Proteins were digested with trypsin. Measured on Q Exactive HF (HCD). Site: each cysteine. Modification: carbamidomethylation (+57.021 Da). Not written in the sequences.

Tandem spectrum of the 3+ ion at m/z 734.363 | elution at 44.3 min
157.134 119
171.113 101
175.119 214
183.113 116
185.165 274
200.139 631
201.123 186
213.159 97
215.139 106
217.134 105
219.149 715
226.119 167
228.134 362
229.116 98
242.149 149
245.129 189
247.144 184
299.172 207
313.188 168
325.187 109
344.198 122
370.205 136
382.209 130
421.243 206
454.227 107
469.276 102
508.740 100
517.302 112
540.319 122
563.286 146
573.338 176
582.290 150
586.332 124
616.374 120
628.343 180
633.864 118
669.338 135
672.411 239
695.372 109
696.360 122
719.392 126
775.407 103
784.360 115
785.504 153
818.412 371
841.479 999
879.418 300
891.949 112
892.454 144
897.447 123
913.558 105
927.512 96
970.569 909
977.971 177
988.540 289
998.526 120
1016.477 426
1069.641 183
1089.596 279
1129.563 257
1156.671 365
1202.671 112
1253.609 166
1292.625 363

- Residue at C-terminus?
  It is arginine (R).

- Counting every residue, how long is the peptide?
  Its length is 18 residues.

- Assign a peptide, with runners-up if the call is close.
  FVGDFPFVYLHCSVVVCR (prob. 0.99)

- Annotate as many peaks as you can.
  {"175.119": "y1 +R", "719.392": "y6", "879.418": "y7 +C", "1016.477": "y8 +H", "508.740": "y8^2", "1129.563": "y9 +L", "1292.625": "y10 +Y", "818.412": "y13^2 +PFV", "891.949": "y14^2 +F", "977.971": "y16^2 +GD", "247.144": "b2 +FV", "219.149": "a2", "344.198": "int. PFV", "892.454": "y14^2+i"}
Likely interfering peptide: ALQSVGQIVGEVLR (2+, m/z 734.93): b3 313.188, y5 573.338, y9 970.569, y10 1069.641, y11 1156.671